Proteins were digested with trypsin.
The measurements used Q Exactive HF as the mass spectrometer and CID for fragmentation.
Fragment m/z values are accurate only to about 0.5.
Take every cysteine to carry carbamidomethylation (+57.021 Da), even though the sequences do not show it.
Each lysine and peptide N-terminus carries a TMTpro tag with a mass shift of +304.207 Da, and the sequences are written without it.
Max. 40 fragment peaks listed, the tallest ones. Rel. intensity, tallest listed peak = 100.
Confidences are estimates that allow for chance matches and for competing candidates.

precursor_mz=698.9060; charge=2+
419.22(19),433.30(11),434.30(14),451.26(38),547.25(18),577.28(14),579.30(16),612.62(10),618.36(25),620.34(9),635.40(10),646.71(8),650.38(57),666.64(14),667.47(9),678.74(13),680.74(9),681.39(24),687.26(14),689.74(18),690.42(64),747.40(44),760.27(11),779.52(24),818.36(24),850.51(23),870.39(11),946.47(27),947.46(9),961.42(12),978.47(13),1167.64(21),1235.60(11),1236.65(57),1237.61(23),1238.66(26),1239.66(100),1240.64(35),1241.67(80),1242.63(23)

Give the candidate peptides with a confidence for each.
1. NQAEAQK (0.99)

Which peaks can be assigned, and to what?
b1+: 419.22
y1-H2O+: 433.30
y1-NH3+: 434.30
y1+: 451.26
b2+: 547.25
y2+: 579.30
b3+: 618.36
y3+: 650.38
p-H2O++: 689.74
b4+: 747.40
y4+: 779.52
b5+: 818.36
y5+: 850.51
b6+: 946.47
b6+ isotope: 947.46
y6+: 978.47